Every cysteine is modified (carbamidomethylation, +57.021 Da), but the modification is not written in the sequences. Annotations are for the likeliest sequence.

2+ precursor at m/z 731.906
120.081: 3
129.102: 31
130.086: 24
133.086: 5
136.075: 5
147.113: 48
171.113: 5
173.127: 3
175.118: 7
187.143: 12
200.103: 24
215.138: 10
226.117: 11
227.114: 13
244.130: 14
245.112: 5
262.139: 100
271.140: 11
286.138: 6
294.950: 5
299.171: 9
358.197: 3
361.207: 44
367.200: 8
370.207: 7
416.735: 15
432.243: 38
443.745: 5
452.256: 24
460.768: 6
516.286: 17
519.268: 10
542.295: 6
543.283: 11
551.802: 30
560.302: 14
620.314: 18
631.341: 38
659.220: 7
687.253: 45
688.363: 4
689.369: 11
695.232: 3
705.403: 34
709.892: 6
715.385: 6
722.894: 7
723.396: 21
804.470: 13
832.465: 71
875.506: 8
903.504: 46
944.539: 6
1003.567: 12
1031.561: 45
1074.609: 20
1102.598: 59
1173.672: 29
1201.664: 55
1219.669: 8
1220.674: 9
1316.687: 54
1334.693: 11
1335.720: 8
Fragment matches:
F immonium 120.081
y(1)-H2O 129.102
y(1)-NH3 130.086
y(1) 147.113
internal VA 171.113
internal TL-CO 187.143
internal AQ 200.103
internal TL 215.138
b(2)-NH3 227.114
y(2)-H2O 244.130
y(2)-NH3 245.112
y(2) 262.139
internal AQA 271.140
internal AVD 286.138
internal VAQ 299.171
b(6)-H2O 2+ 358.197
y(3) 361.207
b(6) 2+ 367.200
internal VAQA 370.207
b(7) 2+ 416.735
y(4) 432.243
b(8)-NH3 2+ 443.745
b(8) 2+ 452.256
b(9) 2+ 516.286
b(4) 519.268
y(5)-H2O 542.295
b(10) 2+ 551.802
y(5) 560.302
b(5) 620.314
y(6) 631.341
b(6)-H2O 715.385
parent-H2O 2+ 722.894
parent-NH3 2+ 723.396
a(7) 804.470
b(7) 832.465
a(8) 875.506
b(8) 903.504
y(9) 944.539
a(9) 1003.567
b(9) 1031.561
a(10) 1074.609
b(10) 1102.598
a(11) 1173.672
b(11) 1201.664
y(11) 1219.669
y(11) M+1 1220.674
b(12) 1316.687
Putative peptide: SRFQTLVAQAVDK - 0.99
Modifications: none; Monoisotopic mass: 1461.7940 Da; Intensity explained: 85%; Cleavages seen: 10 of 12; Order not shown by the fragments: S1-R2, F3-Q4

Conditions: The sample was prepared from Homo sapiens. Protein cleavage by trypsin. Fragmentation mode: HCD.